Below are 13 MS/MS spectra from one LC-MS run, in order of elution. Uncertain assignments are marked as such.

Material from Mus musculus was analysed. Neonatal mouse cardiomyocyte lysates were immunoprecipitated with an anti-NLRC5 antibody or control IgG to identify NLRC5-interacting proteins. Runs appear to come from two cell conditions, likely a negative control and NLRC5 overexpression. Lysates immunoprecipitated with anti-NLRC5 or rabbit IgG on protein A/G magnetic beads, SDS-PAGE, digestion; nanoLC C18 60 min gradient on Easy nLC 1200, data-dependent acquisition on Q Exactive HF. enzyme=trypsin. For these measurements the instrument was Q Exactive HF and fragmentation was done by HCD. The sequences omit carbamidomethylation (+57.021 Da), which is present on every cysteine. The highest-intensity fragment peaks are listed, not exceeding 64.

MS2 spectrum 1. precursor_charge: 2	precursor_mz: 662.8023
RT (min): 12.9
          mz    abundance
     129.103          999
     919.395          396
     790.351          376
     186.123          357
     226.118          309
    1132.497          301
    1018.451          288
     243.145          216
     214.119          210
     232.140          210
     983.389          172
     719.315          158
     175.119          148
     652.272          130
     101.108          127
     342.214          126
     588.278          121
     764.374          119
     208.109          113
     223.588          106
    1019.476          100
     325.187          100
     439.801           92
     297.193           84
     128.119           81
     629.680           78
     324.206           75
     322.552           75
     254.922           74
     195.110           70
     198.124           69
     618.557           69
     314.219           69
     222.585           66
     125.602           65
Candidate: KNVEAMSGM[Oxidation]EGR
Match probability: 80%
Other candidates: KNVEAM[Oxidation]SGMEGR (prob. 5%)
Fragment annotation for the first candidate: 101.108 [a(1)] | 175.119 [y(1)] | 226.118 [b(2)-NH3] | 232.140 [y(2)] | 243.145 [b(2)] | 314.219 [a(3)] | 324.206 [b(3)-H2O] | 325.187 [b(3)-NH3] | 342.214 [b(3)] | 652.272 [y(6)] | 719.315 [y(7)-CH4SO] | 790.351 [y(8)-CH4SO] | 919.395 [y(9)-CH4SO] | 983.389 [y(9)] | 1132.497 [y(11)-CH4SO]

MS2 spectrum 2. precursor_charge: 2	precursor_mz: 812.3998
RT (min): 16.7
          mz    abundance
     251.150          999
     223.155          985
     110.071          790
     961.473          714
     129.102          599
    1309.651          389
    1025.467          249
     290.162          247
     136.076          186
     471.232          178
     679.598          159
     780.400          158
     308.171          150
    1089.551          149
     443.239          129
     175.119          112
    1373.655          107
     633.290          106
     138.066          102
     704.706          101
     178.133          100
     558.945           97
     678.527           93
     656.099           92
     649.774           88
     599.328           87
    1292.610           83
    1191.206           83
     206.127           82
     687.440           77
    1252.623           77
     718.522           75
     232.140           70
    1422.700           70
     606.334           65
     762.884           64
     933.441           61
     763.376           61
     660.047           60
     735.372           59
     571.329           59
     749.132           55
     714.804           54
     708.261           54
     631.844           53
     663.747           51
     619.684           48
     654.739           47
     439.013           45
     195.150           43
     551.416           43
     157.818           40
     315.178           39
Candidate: HLGYKPEEYKM[Oxidation]GR
Match probability: 99%
Other candidates: none close
PTMs: oxidation on M11; Formula: C72H110N20O21S; Matched intensity: 66%; Cleavages seen: 6 of 12; Residues whose order the peaks leave open: H1-L2, P6-M11
Fragment annotation: 110.071 [Imm-H] | 136.076 [Imm-Y] | 175.119 [y(1)] | 223.155 [a(2)] | 232.140 [y(2)] | 251.150 [b(2)] | 290.162 [b(3)-H2O] | 308.171 [b(3)] | 315.178 [y(3)-CH4SO] | 443.239 [a(4)] | 471.232 [b(4)] | 599.328 [b(5)] | 606.334 [y(5)-CH4SO] | 735.372 [y(6)-CH4SO] | 780.400 [precursor-CH4SO++] | 961.473 [y(8)-CH4SO] | 1025.467 [y(8)] | 1252.623 [y(10)-CH4SO] | 1309.651 [y(11)-CH4SO] | 1373.655 [y(11)]

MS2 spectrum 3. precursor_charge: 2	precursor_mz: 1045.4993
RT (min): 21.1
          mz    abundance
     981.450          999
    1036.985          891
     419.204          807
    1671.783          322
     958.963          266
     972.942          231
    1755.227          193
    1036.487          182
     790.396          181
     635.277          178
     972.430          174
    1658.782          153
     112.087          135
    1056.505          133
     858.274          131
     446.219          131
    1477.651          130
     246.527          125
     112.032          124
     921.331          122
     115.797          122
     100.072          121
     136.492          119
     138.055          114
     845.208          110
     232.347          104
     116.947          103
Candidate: RFDSELSQAHEETQREK
Match probability: 90%
Other candidates: none close
PTMs: none; Formula: C86H136N28O33; Matched intensity: 47%; Cleavages seen: 5 of 16; Residues whose order the peaks leave open: R1-D3, S4-E5, L6-A9, H10-E11, E12-E16
Fragment annotation: 112.087 [Imm-R-NH3] | 419.204 [b(3)] | 635.277 [b(5)] | 790.396 [y(6)] | 972.430 [b(16)++] | 1036.487 [precursor-H2O++] | 1036.985 [precursor-NH3++] | 1056.505 [y(8)] | 1671.783 [y(14)]

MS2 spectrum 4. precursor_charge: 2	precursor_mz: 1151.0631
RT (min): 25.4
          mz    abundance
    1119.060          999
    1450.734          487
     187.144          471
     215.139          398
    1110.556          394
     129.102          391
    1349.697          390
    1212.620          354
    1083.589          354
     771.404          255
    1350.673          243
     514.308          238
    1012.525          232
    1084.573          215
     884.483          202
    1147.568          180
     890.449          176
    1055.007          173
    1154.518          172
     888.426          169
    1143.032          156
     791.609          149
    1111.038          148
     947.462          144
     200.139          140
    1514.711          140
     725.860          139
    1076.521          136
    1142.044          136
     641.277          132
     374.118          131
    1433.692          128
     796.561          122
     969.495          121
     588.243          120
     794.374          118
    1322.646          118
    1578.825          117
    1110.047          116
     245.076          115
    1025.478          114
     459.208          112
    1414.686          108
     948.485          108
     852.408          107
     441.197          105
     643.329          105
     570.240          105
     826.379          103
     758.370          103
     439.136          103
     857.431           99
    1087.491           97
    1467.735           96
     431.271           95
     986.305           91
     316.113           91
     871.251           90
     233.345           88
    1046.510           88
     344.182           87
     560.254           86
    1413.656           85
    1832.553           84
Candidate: TLEDEAKTHEAQIQEM[Oxidation]RQK
Match probability: 99%
Other candidates: none close
PTMs: oxidation on M16; Formula: C94H157N29O36S; Matched intensity: 46%; Cleavages seen: 11 of 18; Residues whose order the peaks leave open: T1-L2, A6-K7, I13-M16, R17-K19
Fragment annotation: 129.102 [y(1)-H2O] | 187.144 [a(2)] | 215.139 [b(2)] | 316.113 [int(DEA)] | 344.182 [b(3)] | 374.118 [int(EDE)] | 431.271 [y(3)] | 441.197 [b(4)-H2O] | 459.208 [b(4)] | 514.308 [y(4)-CH4SO] | 560.254 [a(5)] | 570.240 [b(5)-H2O] | 588.243 [b(5)] | 641.277 [b(6)-H2O] | 771.404 [y(6)-CH4SO] | 857.431 [y(14)++] | 884.483 [y(7)-CH4SO] | 888.426 [b(8)] | 948.485 [y(7)] | 1025.478 [b(9)] | 1076.521 [y(8)] | 1142.044 [precursor-H2O++] | 1147.568 [y(9)] | 1154.518 [b(10)] | 1212.620 [y(10)-CH4SO] | 1413.656 [y(11)] | 1450.734 [y(12)-CH4SO] | 1514.711 [y(12)] | 1578.825 [y(13)-CH4SO]

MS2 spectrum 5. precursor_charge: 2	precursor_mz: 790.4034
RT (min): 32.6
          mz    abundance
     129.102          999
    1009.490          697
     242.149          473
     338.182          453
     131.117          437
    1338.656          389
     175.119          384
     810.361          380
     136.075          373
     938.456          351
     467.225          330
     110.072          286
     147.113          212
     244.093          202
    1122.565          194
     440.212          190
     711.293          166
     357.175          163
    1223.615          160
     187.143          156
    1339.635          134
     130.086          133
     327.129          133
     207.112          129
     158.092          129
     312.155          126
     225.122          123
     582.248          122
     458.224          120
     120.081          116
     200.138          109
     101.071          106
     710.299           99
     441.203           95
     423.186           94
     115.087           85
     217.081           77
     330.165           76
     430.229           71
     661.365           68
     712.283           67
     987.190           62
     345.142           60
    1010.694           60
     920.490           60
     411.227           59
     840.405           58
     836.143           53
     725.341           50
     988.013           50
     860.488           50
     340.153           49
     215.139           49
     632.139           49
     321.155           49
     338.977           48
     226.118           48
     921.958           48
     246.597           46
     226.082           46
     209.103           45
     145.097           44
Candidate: LQDTIAKVEDEYR
Match probability: 99%
Other candidates: none close
PTMs: none; Formula: C68H110N18O25; Matched intensity: 64%; Cleavages seen: 11 of 12; Residues whose order the peaks leave open: L1-Q2
Fragment annotation: 101.071 [Imm-Q] | 136.075 [Imm-Y] | 158.092 [y(1)-NH3] | 175.119 [y(1)] | 187.143 [int(TI-CO)] | 200.138 [int(AK)] | 215.139 [int(TI)] | 217.081 [int(DT)] | 225.122 [b(2)-NH3] | 242.149 [b(2)] | 244.093 [int(QD)] | 312.155 [int(DTI-H2O)] | 321.155 [y(2)-NH3] | 327.129 [int(QDT-H2O)] | 330.165 [int(DTI)] | 338.182 [y(2)] | 340.153 [b(3)-NH3] | 345.142 [int(QDT)] | 357.175 [b(3)] | 430.229 [a(4)] | 440.212 [b(4)-H2O] | 441.203 [b(4)-NH3] | 458.224 [b(4)] | 467.225 [y(3)] | 582.248 [y(4)] | 711.293 [y(5)] | 725.341 [y(12)-NH3++] | 810.361 [y(6)] | 938.456 [y(7)] | 1009.490 [y(8)] | 1122.565 [y(9)] | 1223.615 [y(10)] | 1338.656 [y(11)]

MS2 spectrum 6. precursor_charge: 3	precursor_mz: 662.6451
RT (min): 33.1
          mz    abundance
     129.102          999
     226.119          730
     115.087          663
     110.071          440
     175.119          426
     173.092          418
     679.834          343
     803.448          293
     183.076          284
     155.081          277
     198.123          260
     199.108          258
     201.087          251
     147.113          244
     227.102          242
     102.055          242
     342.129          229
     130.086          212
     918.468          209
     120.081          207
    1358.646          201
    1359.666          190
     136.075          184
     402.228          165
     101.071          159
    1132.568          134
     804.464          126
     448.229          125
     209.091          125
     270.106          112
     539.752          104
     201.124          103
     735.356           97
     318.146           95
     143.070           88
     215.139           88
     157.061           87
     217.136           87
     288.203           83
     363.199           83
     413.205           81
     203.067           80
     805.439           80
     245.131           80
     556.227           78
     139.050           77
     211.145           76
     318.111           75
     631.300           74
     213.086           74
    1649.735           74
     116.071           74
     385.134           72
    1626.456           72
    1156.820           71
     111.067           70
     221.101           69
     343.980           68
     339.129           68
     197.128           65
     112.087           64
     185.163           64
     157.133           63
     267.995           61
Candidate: EASDPQPEDVDGGLKSWR
Match probability: 90%
Other candidates: none close
PTMs: none; Formula: C84H128N24O32; Matched intensity: 34%; Cleavages seen: 8 of 17; Residues whose order the peaks leave open: E1-A2, S3-Q6, D9-V10, G12-K15, S16-W17
Fragment annotation: 101.071 [Imm-Q] | 102.055 [a(1)] | 112.087 [Imm-R-NH3] | 173.092 [a(2)] | 175.119 [y(1)] | 183.076 [b(2)-H2O] | 201.087 [b(2)] | 270.106 [b(3)-H2O] | 342.129 [int(PED)] | 385.134 [b(4)-H2O] | 402.228 [y(7)++] | 448.229 [y(3)] | 631.300 [y(11)++] | 679.834 [y(12)++] | 735.356 [y(13)-NH3++] | 803.448 [y(7)] | 918.468 [y(8)] | 1132.568 [y(10)] | 1358.646 [y(12)]

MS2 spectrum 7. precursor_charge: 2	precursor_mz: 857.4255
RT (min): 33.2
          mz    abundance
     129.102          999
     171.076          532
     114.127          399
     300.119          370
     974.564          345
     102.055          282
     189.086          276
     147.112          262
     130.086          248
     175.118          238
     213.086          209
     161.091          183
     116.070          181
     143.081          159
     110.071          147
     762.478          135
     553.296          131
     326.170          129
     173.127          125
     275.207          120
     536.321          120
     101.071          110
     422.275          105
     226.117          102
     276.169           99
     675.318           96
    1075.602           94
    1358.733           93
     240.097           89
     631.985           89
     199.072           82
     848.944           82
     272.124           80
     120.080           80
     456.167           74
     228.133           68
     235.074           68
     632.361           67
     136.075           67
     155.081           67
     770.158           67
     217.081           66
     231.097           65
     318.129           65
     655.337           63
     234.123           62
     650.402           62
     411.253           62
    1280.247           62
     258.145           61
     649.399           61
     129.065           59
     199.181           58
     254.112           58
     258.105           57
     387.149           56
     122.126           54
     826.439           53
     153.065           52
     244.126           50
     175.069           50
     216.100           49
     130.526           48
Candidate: STESSM[Oxidation]TPDLLNFKK
Match probability: 99%
Other candidates: none close
PTMs: oxidation on M6; Formula: C73H120N18O27S; Matched intensity: 55%; Cleavages seen: 11 of 14; Residues whose order the peaks leave open: S1-T2, S5-M6, P8-D9
Fragment annotation: 102.055 [Imm-E] | 120.080 [Imm-F] | 129.102 [y(1)-H2O] | 130.086 [y(1)-NH3] | 147.112 [y(1)] | 161.091 [a(2)] | 171.076 [b(2)-H2O] | 189.086 [b(2)] | 275.207 [y(2)] | 300.119 [b(3)-H2O] | 318.129 [b(3)] | 326.170 [int(PDL)] | 387.149 [b(4)-H2O] | 422.275 [y(3)] | 536.321 [y(4)] | 553.296 [int(PDLLN)] | 649.399 [y(5)] | 655.337 [y(11)++] | 762.478 [y(6)] | 974.564 [y(8)] | 1075.602 [y(9)]

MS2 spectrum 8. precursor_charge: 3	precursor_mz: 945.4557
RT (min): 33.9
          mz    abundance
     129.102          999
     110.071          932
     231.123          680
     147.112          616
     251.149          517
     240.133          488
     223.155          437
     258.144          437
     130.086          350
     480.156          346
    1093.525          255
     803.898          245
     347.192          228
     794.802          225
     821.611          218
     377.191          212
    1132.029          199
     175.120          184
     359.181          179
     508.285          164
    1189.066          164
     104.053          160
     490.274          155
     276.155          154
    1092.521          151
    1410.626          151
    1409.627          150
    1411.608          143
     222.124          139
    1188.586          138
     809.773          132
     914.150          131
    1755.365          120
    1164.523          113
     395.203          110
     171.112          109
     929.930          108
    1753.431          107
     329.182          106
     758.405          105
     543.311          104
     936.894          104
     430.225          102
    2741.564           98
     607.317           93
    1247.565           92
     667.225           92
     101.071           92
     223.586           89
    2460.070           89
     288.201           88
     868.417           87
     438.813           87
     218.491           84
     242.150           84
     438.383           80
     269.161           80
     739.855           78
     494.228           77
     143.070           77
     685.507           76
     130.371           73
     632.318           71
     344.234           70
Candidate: EKHLAAENRLTEMETMQSQLM[Oxidation]AEK
Match probability: 85%
Other candidates: another sequence or form (prob. 15%)
PTMs: oxidation on M21; Formula: C116H196N34O42S3; Matched intensity: 46%; Cleavages seen: 8 of 23; Residues whose order the peaks leave open: E1-K2, A5-Q19
Fragment annotation: 101.071 [Imm-Q] | 104.053 [Imm-M] | 110.071 [Imm-H] | 129.102 [y(1)-H2O] | 130.086 [y(1)-NH3] | 147.112 [y(1)] | 240.133 [b(2)-H2O] | 258.144 [b(2)] | 276.155 [y(2)] | 329.182 [y(3)-H2O] | 347.192 [y(3)] | 359.181 [y(6)-H2O++] | 377.191 [b(3)-H2O] | 395.203 [b(3)] | 490.274 [b(4)-H2O] | 494.228 [y(4)] | 508.285 [b(4)] | 543.311 [y(5)-CH4SO] | 607.317 [y(5)] | 758.405 [y(7)-CH4SO] | 868.417 [b(15)-H2O++]

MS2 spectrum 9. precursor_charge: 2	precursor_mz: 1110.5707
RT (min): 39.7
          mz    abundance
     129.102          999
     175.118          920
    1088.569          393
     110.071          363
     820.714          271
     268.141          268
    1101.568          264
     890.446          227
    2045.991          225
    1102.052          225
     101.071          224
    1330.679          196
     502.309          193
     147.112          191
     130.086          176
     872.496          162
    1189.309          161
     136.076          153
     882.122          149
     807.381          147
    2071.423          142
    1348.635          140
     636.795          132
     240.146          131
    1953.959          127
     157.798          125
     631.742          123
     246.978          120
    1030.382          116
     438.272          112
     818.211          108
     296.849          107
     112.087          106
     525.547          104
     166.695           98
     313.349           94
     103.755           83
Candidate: [Gln->pyro-Glu]-QRHATALEELSEQLEQAKR
Match probability: 90%
Other candidates: none close
PTMs: cyclisation to pyroglutamate on the N-terminus; Formula: C93H154N30O33; Matched intensity: 51%; Cleavages seen: 6 of 18; Residues whose order the peaks leave open: Q1-R2, H3-E8, E9-L10, S11-E12, Q13-E15, Q16-K18
Fragment annotation: 101.071 [Imm-Q] | 110.071 [Imm-H] | 112.087 [Imm-R-NH3] | 175.118 [y(1)] | 240.146 [a(2)] | 268.141 [b(2)] | 502.309 [y(4)] | 872.496 [y(7)] | 890.446 [b(8)] | 1088.569 [y(9)] | 1101.568 [precursor-H2O++] | 1102.052 [precursor-NH3++] | 1330.679 [y(11)] | 1348.635 [b(12)] | 2045.991 [b(18)]

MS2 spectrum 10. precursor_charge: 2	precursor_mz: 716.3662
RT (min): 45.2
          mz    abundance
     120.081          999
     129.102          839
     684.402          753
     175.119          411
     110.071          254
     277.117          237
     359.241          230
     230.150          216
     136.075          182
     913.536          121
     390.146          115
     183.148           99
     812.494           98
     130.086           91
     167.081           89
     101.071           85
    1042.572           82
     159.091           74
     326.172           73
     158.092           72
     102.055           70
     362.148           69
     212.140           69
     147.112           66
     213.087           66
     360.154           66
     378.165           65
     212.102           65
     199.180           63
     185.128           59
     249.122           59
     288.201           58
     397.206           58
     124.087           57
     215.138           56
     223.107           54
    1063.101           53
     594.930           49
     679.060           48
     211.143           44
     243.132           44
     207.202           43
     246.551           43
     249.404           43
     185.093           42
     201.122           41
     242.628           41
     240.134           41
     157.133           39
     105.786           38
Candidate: [Gln->pyro-Glu]-QMFETKPLDALR
Match probability: 99%
Other candidates: none close
PTMs: cyclisation to pyroglutamate on the N-terminus; Formula: C64H102N16O19S; Matched intensity: 63%; Cleavages seen: 7 of 11; Residues whose order the peaks leave open: Q1-F3, P7-D9
Fragment annotation: 101.071 [Imm-Q] | 102.055 [Imm-E] | 120.081 [Imm-F] | 157.133 [int(AL-CO)] | 158.092 [y(1)-NH3] | 175.119 [y(1)] | 183.148 [int(PL-CO)] | 185.128 [int(AL)] | 211.143 [int(PL)] | 212.140 [int(TK-H2O)] | 230.150 [int(TK)] | 249.122 [int(FE-CO)] | 277.117 [int(FE)] | 288.201 [y(2)] | 326.172 [int(PLD)] | 359.241 [y(3)] | 360.154 [int(FET-H2O)] | 362.148 [a(3)] | 378.165 [int(FET)] | 390.146 [b(3)] | 397.206 [int(PLDA)] | 684.402 [y(6)] | 812.494 [y(7)] | 913.536 [y(8)] | 1042.572 [y(9)]

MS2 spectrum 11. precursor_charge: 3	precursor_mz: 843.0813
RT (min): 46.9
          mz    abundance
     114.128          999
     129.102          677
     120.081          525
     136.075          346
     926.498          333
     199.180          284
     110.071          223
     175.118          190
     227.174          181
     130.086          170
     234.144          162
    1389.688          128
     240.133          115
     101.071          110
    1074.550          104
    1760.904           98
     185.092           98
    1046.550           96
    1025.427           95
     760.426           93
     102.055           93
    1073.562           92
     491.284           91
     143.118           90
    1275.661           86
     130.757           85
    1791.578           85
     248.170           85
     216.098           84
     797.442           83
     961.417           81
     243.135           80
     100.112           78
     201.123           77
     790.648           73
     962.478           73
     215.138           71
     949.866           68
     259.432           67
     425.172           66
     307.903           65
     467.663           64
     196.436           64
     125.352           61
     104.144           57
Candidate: LLEDRVAEFTTNLM[Oxidation]EEEEKSK
Match probability: 90%
Other candidates: none close
PTMs: oxidation on M14; Formula: C107H175N27O41S; Matched intensity: 43%; Cleavages seen: 9 of 20; Residues whose order the peaks leave open: E3-A7, M14-E17, E18-K19, S20-K21
Fragment annotation: 102.055 [Imm-E] | 120.081 [Imm-F] | 129.102 [y(1)-H2O] | 130.086 [y(1)-NH3] | 199.180 [a(2)] | 227.174 [b(2)] | 234.144 [y(2)] | 491.284 [y(4)] | 797.442 [b(7)] | 926.498 [b(8)] | 1025.427 [y(8)] | 1073.562 [b(9)] | 1275.661 [b(11)] | 1389.688 [b(12)]

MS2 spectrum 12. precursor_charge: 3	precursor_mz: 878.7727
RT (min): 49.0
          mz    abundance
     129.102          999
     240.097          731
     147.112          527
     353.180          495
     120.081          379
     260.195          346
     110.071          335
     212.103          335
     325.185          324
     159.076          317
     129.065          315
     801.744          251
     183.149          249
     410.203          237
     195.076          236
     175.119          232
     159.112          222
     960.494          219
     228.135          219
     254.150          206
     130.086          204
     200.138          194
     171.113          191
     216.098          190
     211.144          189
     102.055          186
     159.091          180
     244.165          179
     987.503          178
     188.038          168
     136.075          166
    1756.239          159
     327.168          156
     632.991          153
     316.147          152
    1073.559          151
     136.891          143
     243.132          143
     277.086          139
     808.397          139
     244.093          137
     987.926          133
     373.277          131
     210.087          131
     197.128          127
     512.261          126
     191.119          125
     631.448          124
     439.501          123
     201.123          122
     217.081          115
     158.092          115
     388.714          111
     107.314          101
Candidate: [Gln->pyro-Glu]-QQLGTSVELEM[Oxidation]AKM[Oxidation]LEENTNILK
Match probability: 90%
Other candidates: none close
PTMs: cyclisation to pyroglutamate on the N-terminus, oxidation on M11 and oxidation on M14; Formula: C111H188N28O41S2; Matched intensity: 41%; Cleavages seen: 8 of 22; Residues whose order the peaks leave open: Q1-Q2, T5-L15, E16-T19
Fragment annotation: 102.055 [Imm-E] | 129.102 [y(1)-H2O] | 130.086 [y(1)-NH3] | 147.112 [y(1)] | 212.103 [a(2)] | 240.097 [b(2)] | 244.165 [y(4)++] | 260.195 [y(2)] | 316.147 [int(SVE)] | 325.185 [a(3)] | 353.180 [b(3)] | 373.277 [y(3)] | 410.203 [b(4)] | 960.494 [y(8)]

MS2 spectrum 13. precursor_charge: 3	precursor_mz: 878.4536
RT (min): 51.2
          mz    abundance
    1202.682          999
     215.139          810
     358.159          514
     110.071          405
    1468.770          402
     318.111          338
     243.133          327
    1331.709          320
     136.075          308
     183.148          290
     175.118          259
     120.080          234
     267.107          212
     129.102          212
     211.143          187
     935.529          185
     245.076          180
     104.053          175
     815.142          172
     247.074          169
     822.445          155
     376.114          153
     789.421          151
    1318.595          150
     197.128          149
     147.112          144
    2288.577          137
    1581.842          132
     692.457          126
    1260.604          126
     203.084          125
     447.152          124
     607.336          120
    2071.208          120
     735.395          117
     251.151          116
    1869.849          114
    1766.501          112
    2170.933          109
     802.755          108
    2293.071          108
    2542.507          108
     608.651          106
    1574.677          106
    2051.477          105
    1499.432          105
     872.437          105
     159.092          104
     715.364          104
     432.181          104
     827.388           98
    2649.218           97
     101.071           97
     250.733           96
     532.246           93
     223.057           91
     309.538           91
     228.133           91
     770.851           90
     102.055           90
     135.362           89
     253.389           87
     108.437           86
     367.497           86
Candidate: IEDMAMLTFLHEPAVLYNLKER
Match probability: 90%
Other candidates: none close
PTMs: none; Formula: C119H189N29O34S2; Matched intensity: 58%; Cleavages seen: 8 of 21; Residues whose order the peaks leave open: I1-E2, M4-L10, P13-V15, Y17-E21
Fragment annotation: 102.055 [Imm-E] | 104.053 [Imm-M] | 110.071 [Imm-H] | 120.080 [Imm-F] | 136.075 [Imm-Y] | 175.118 [y(1)] | 203.084 [int(MA)] | 215.139 [a(2)] | 228.133 [int(NL)] | 243.133 [b(2)] | 245.076 [int(ED)] | 247.074 [int(DM)] | 251.151 [int(LH)] | 267.107 [int(HE)] | 318.111 [int(DMA)] | 358.159 [b(3)] | 376.114 [int(EDM)] | 447.152 [int(EDMA)] | 822.445 [y(6)] | 872.437 [precursor-H2O+++] | 935.529 [y(7)] | 1202.682 [y(10)] | 1331.709 [y(11)] | 1468.770 [y(12)]